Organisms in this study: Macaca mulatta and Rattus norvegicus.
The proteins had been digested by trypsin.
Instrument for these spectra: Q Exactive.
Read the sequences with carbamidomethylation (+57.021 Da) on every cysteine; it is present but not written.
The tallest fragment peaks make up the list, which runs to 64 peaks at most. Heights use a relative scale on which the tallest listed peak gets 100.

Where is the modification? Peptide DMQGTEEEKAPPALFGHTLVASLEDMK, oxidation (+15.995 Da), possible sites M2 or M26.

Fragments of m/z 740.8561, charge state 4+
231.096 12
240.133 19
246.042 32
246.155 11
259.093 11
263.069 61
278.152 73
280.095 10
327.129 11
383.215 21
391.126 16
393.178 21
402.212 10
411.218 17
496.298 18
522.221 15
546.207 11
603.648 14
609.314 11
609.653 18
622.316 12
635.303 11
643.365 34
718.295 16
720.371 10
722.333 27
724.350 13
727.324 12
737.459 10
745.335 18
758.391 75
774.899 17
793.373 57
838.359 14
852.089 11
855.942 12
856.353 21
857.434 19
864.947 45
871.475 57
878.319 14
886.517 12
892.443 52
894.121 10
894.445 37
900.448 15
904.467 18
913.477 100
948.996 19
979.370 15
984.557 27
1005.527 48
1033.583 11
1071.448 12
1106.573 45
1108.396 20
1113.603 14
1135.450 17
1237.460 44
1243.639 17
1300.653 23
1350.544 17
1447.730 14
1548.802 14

Position of the modification: M2. Written out: DM[+15.9949]QGTEEEKAPPALFGHTLVASLEDMK. Take b2+ at 263.069, y2+ at 278.152 and y17++ at 913.477: this evidence fits M2 and not M26.

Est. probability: 99%
What each peak is: {"TE internal": 231.096, "EE internal": 259.093, "b2+": 263.069, "y2+": 278.152, "b3-CH4SO+": 327.129, "b3+": 391.126, "y3+": 393.178, "y4+": 522.221, "y17+++": 609.314, "y17+++ M+1": 609.653, "y11++": 622.316, "y5+": 635.303, "y6+": 722.333, "y7+": 793.373, "y16-H2O++": 855.942, "y24+++": 857.434, "y16++": 864.947, "y8+": 892.443, "y17-H2O++": 904.467, "y17++": 913.477, "y18++": 948.996, "y9+": 1005.527, "b10-CH4SO+": 1071.448, "y10+": 1106.573, "b10+": 1135.450, "y11+": 1243.639, "y12+": 1300.653, "y13+": 1447.730}